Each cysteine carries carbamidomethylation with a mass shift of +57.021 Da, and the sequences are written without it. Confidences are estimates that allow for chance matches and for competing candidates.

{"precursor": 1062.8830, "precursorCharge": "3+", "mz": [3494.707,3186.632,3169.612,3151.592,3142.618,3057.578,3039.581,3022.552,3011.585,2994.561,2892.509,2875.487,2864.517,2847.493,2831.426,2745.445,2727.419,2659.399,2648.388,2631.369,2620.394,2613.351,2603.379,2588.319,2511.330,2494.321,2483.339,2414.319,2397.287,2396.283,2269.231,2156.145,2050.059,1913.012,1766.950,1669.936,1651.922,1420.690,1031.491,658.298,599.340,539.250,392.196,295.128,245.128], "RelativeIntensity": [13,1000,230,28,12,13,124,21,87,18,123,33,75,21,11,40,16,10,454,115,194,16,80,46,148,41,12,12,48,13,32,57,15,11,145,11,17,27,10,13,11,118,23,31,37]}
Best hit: LLEKDRQNRLGAKEDFLEIQNHPFFE
How sure: highly likely, 90%
Modifications: none; Elemental formula: C143H220N40O43; Mass error: +0.4 ppm; Bond coverage: 12 of 25; From protein: Serine/threonine-protein kinase Sgk3 (SGK3, Q96BR1); Precursor neutral mass: 3185.627 Da
What each peak is: p (3186.632), b22 (2648.388), a22 (2620.394), b21 (2511.330), b15 (1766.950), b25 (3039.581), b24 (2892.509), y4 (539.250), b22-NH3 (2631.369), a25 (3011.585), a24 (2864.517), b18 (2156.145), b20 (2397.287), y21 (2588.319), b21-NH3 (2494.321), b23 (2745.445), internal PF (245.128), b24-NH3 (2875.487), b19 (2269.231), y2 (295.128), y11 (1420.690), internal PFF (392.196), b25-NH3 (3022.552), b14 (1651.922), b23-H2O (2727.419), y5-H2O (658.298), a21 (2483.339), y23 (2831.426), b5 (599.340), y8 (1031.491)

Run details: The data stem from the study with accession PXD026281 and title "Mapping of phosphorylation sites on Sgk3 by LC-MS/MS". Sample species: Homo sapiens. The study maps phosphorylation sites on recombinant human Sgk3 kinase purified from two expression hosts, insect Sf9 cells and human HEK 293T cells, to check stimulation loop, turn motif and hydrophobic motif phosphorylation. Each purified protein was digested with GluC and analysed by LC-MS/MS. The sample: strain: HEK 293T cells (expression host); material: purified recombinant Sgk3 protein; extract: GluC digest. Enzyme: Glu-C. What were the spectra measured on? Q Exactive. Fragment m/z values are singly charged equivalents where a charge could be assigned, and as recorded otherwise.